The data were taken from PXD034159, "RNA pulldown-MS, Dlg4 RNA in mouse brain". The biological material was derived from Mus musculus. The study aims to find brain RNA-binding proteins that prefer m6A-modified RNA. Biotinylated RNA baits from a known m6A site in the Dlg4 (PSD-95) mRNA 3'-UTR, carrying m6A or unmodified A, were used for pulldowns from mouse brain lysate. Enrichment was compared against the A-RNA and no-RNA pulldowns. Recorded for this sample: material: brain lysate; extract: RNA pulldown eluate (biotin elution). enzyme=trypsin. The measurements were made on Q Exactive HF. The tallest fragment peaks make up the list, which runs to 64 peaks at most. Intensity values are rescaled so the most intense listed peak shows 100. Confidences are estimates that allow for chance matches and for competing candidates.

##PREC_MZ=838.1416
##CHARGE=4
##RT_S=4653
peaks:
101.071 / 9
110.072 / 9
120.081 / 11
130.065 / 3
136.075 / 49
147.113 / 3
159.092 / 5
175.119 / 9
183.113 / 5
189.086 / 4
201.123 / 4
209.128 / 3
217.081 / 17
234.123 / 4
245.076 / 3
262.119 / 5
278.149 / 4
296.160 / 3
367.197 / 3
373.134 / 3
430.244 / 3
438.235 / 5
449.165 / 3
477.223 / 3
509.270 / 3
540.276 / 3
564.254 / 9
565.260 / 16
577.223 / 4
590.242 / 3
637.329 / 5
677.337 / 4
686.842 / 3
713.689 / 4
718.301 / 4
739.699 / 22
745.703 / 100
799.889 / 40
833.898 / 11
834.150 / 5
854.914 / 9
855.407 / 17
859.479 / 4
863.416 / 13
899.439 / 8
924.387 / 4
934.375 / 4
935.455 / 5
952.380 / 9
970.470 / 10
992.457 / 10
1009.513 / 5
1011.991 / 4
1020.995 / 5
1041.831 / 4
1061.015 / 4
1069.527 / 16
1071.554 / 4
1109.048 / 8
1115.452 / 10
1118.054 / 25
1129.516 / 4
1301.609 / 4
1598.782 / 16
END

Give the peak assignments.
y1: 175.119
y4: 477.223
y5: 564.254
y6: 677.337
y7: 863.416
y8: 992.457
y9: 1129.516
y9^2: 565.260
y11: 1301.609
y14: 1598.782
y14^2: 799.889
y16^2: 899.439
y18^2: 970.470
y19^2: 1020.995
y20^2: 1069.527
y21^2: 1118.054
y21^3: 745.703
b2: 217.081
b8: 952.380
b9: 1115.452
y15-H2O^2: 854.914
y15-NH3^2: 855.407
y19-H2O^2: 1011.991
y20-NH3^2: 1061.015
y21-H2O^2: 1109.048
b4-H2O: 449.165
b5-H2O: 577.223
b8-H2O: 934.375
a2: 189.086
a8: 924.387
int SL-H2O: 183.113
int SL: 201.123
int ED: 245.076
int PPT-H2O: 278.149
int PPT: 296.160
int PPTA: 367.197
int QED: 373.134
int PPTAA: 438.235
int PPTAAA: 509.270
int PTAAAQ: 540.276
imm Q: 101.071
imm H: 110.072
imm Y: 136.075
imm W: 159.092

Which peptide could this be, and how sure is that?
SESYQEDIYPPTAAAQPSLTAHEWLSGMNR
Probability correct: 0.99

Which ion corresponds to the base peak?
The peak at m/z 745.703 is assigned to y21^3, which represents the last 21 residues (PPTAAAQPSLTAHEWLSGMNR), charge 3+.